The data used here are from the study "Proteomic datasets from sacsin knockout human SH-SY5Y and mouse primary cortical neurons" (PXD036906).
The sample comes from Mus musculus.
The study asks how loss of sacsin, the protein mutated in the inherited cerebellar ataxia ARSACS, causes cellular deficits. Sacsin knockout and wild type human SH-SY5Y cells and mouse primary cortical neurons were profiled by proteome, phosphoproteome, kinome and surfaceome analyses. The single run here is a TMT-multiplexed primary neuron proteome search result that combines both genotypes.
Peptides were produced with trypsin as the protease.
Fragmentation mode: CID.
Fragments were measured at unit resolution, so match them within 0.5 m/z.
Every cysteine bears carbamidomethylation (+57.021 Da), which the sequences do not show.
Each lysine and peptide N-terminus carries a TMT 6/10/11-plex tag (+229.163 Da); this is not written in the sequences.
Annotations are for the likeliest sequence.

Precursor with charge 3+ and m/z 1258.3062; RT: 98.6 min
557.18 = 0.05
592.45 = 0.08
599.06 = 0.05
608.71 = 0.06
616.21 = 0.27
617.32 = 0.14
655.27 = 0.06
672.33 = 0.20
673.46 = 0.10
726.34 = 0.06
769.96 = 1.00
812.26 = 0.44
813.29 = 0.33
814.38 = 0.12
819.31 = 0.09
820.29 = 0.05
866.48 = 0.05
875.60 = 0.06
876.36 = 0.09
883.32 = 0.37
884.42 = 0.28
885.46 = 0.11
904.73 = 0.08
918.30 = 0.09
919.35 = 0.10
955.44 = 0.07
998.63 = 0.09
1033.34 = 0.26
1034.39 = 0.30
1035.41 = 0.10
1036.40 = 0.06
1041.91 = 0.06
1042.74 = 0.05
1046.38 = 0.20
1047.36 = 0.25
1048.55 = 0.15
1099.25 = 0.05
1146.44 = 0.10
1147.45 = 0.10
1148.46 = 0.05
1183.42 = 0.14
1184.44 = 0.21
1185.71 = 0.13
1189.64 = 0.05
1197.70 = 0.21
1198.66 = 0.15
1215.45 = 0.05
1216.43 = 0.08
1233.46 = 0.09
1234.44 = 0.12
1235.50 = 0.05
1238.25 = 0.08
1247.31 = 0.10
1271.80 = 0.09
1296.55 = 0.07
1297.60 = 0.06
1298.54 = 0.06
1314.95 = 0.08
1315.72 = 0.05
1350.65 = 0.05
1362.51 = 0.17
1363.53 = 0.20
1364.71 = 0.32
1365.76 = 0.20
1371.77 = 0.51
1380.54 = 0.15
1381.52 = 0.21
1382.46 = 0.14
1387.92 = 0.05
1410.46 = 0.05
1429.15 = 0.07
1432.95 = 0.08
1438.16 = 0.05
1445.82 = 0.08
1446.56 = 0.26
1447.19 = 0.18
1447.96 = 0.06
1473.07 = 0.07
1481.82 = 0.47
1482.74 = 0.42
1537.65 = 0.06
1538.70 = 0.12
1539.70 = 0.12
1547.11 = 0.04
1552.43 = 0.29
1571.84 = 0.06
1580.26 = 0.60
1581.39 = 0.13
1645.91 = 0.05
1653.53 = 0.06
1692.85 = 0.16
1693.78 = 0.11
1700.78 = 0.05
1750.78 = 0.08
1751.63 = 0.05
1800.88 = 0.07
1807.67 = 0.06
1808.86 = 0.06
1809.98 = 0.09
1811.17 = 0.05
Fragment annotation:
- y5, 616.21
- y7, 812.26
- y8, 883.32
- y9, 1046.38
- y10, 1183.42
- y11, 1296.55
- y14, 1537.65
- y20++, 1041.91
- y25+++, 876.36
- y29+++, 1034.39
- b3, 557.18
- b4, 672.33
- b5, 819.31
- b6, 918.30
- b7, 1033.34
- b8, 1146.44
- b9, 1233.46
- b10, 1380.54
- b20++, 1147.45
- b25++, 1445.82
- b4-NH3, 655.27
- b9-H2O, 1215.45
- b9-NH3, 1216.43
- b10-NH3, 1363.53
- a14, 1750.78
- y5 isotope, 617.32
- b4 isotope, 673.46
- b5 isotope, 820.29
- y11 isotope, 1297.60
Likeliest peptide: QQADFVDLSFPTISSTGPN(deam)GAIIHYAPVPETNR
Confidence: 0.65
Next best: QQADFVDLSFPTISSTGPNGAIIHYAPVPETN(deam)R 0.15
Observed mass: 3771.897 Da